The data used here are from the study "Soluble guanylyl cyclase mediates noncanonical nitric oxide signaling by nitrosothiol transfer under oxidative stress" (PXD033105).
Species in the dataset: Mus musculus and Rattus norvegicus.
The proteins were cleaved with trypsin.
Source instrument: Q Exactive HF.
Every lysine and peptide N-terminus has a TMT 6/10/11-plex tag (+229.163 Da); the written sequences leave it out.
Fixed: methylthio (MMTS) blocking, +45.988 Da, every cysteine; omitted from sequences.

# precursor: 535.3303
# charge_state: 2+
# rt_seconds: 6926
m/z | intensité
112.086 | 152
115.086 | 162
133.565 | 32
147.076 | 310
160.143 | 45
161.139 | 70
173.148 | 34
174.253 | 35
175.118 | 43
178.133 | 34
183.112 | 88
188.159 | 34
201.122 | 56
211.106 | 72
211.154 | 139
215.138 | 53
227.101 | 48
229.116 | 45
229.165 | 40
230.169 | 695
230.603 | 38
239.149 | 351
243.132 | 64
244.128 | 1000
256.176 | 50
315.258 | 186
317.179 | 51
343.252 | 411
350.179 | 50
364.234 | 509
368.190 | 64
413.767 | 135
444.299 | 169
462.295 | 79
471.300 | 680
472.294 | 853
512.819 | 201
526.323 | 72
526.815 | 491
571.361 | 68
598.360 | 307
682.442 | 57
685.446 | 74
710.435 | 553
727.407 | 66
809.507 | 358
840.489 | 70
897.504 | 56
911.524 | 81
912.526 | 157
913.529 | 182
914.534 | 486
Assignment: LEVRVPQ, 95%
Modified residues: only the fixed ones
Molecular formula: C45[13C]4H85N12[15N]O13
Theoretical neutral mass: 1068.6494 Da
Error: -3.2 ppm
Cleavages seen: 6 of 6
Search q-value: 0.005
Observed mass: 1068.646 Da
Interpreted peaks:
- 244.128: y2
- 472.294: b2
- 230.169: whole tag
- 710.435: b4-NH3
- 364.234: b4^2+
- 526.815: precursor-NH3^2+
- 343.252: b1
- 809.507: b5-NH3
- 147.076: y1
- 598.360: y5
- 315.258: a1
- 444.299: a2
- 112.086: Imm-R-NH3
- 413.767: b5^2+
- 462.295: b6^2+
- 211.106: int(EV-H2O)
- 526.323: precursor-H2O^2+
- 571.361: b3
- 727.407: y6
- 201.122: int(EV-CO)
- 256.176: int(VR)
- 227.101: y2-NH3
- 229.116: int(EV)